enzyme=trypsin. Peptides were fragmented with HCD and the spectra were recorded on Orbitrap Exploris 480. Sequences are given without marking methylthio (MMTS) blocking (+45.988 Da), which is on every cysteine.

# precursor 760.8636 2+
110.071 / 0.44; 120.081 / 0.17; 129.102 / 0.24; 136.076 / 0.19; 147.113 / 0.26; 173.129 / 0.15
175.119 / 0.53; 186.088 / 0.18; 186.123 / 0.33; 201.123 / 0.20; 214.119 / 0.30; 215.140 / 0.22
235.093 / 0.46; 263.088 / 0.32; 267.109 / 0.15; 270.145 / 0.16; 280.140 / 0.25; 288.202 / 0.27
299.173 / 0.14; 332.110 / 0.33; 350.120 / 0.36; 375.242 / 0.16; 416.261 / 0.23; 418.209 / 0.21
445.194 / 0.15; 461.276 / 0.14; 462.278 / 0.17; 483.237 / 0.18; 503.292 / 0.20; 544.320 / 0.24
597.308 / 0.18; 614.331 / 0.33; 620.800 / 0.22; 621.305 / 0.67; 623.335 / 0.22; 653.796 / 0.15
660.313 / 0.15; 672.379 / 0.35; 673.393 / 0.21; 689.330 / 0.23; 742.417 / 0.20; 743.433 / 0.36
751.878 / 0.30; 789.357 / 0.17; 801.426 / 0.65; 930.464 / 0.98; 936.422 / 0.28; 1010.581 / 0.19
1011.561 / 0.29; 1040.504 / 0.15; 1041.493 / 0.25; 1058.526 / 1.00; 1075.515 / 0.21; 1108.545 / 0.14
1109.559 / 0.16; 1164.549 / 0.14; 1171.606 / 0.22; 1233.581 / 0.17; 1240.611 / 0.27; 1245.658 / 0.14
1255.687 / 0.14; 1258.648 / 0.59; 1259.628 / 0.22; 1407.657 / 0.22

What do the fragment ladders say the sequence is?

The neutral mass calculated from the precursor m/z 760.8636 and charge 2+ is 1519.713 Da.

y series, read from the C-terminus, starting from water plus a proton (19.018):
y1 175.119: +156.101 = R
y2 288.202: +113.083 = L/I
y3 416.261: +128.059 = Q
y4 544.320: +128.059 = Q
y5 672.379: +128.059 = Q
y6 801.426: +129.047 = E
y7 930.464: +129.038 = E
y8 1058.526: +128.062 = Q
y9 1171.606: +113.080 = L/I
y10 1258.648: +87.042 = S
Last y ion to whole peptide (MH+): 262.07 = possibly C(+45.99) + L/I, or D + M(+15.99), or M + M (order not shown)

b series read N-terminus first; origin at a proton (1.007):
b2 263.088: +262.081 = possibly C(+45.99) + L/I, or D + F, or D + M(+15.99), or M + M (order not shown)
b3 350.120: +87.032 = S

So far the sequence reads (262.081 Da)SLQEEQQQLR, with masses in place of the unread parts. Any L could be I.

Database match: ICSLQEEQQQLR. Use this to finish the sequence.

IC(mmts) accounts for the 262.081 gap (calc. 262.081).
Total: 1519.712 Da calculated, 1519.713 Da from the precursor.

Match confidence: near certain, 99%
Peak annotations:
175.119  y1
288.202  y2
416.261  y3
544.320  y4
672.379  y5
801.426  y6
930.464  y7
1058.526  y8
1171.606  y9
1258.648  y10
263.088  b2
350.120  b3
1040.504  y8-H2O
1041.493  y8-NH3
621.305  y10-NH3 2+
332.110  b3-H2O
445.194  b4-H2O
235.093  a2
173.129  SL-CO internal
201.123  SL internal